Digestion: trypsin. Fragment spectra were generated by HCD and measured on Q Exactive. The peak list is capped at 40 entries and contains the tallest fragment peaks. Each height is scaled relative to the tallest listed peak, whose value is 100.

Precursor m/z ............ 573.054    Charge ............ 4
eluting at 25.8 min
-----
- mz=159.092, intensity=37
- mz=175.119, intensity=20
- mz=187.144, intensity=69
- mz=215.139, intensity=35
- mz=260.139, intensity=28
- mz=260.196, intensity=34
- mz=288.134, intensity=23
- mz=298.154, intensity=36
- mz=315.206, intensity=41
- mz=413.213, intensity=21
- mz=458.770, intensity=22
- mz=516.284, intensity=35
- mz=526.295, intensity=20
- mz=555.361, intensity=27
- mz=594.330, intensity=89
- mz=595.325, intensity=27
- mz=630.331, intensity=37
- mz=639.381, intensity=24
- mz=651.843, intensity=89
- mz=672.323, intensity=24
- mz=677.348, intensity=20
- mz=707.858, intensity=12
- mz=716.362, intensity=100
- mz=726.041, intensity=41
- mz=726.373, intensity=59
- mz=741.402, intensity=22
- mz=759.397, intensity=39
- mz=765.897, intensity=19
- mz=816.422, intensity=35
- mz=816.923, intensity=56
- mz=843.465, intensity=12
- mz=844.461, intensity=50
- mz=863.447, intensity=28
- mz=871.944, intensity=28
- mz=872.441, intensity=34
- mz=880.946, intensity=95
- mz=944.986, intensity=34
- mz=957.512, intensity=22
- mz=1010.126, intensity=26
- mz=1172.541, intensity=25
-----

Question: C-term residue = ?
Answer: K (lysine).

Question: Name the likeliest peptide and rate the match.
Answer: {"ITWKETVEDGVDRAPNAFLK": "99%"}

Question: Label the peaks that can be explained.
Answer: immonium W 159.092, a2 187.144, b2 215.139, internal TW-CO 260.139, y2 260.196, internal TW 288.134, y8++ 458.770, y9++ 516.284, y11++ 594.330, y17+++ 630.331, y12++ 651.843, y13-NH3++ 707.858, y13++ 716.362, y19+++ 726.041, y19+++ M+1 726.373, b6-H2O 741.402, b6 759.397, y14++ 765.897, y15++ 816.422, y15++ M+1 816.923, y16-H2O++ 871.944, y16-NH3++ 872.441, y16++ 880.946, y17++ 944.986

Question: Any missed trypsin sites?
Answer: The sequence shows 2: after K4 and R13.

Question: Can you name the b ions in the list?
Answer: b2 and b6.

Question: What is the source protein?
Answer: NAD/NADH-dependent eicosanoid dehydrogenase (CCNA_02095, A0A0H3C864), residues 307 to 326.

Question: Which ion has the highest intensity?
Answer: Ion: y13++. m/z: 716.362. Corresponds to the last 13 residues (EDGVDRAPNAFLK), charge 2+.